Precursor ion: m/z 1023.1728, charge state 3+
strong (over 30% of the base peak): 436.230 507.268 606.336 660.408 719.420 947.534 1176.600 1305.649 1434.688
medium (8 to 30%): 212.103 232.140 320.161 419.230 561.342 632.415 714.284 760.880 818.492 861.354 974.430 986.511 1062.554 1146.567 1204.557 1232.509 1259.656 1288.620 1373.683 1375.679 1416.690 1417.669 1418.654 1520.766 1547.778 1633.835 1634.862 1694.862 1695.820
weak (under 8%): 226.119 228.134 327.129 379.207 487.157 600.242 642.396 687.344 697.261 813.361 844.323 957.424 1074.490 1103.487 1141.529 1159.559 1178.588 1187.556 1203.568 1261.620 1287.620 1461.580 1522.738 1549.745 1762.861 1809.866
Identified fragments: y2 +GR at 232.140, y3 +F at 379.207, y4 +G at 436.230, y5 +A at 507.268, y6 +V at 606.336, y7 +L at 719.420, y8 +V at 818.492, y9 +E at 947.534, y10 +D at 1062.554, y11 +N at 1176.600, y12 +E at 1305.649, y13 +E at 1434.688, y14 +I at 1547.778, y15 +F at 1694.862, y22 2+ at 1204.557, b5 at 561.342, b6 +V at 660.408, b9 +PND at 986.511, b11 +GC at 1146.567, b12 +L at 1259.656, b13 +N at 1373.683, b13 2+ at 687.344, b14 +F at 1520.766, b14 2+ at 760.880, b15 +I at 1633.835, b16 +E at 1762.861, y11-NH3 at 1159.559, y12-H2O at 1287.620, y12-NH3 at 1288.620, y13-H2O at 1416.690, y13-NH3 at 1417.669, b6-H2O at 642.396, a6 at 632.415, internal PN at 212.103, internal LN at 228.134, internal TAF at 320.161, internal PND at 327.129, internal TAFV at 419.230, internal PNDGC at 487.157, internal PNDGCL at 600.242
Plausible peptides:
- KITAFVPNDGCLNFIEENDEVLVAGFGR (probable)
Modifications: none
Intensity explained: 83%
Backbone bonds with an ion: 19 of 27
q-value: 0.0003
From protein: Small ribosomal subunit protein uS12 (Rps23, P62267)
Taxon: Mus musculus
Stretches of unproven order: K1-F5, P7-D9, G10-C11, G27-R28

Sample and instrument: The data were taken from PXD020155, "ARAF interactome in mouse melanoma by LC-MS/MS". The sample was prepared from Mus musculus. The sample: strain: NRAS-mutated mouse melanoma cells; material: cultured melanoma cells; medium: HAM F-12 with 10% fetal bovine serum; extract: anti-ARAF immunoprecipitation, on-bead tryptic digest. Digestion enzyme: trypsin. The measurements used Q Exactive HF-X as the mass spectrometer and HCD for fragmentation.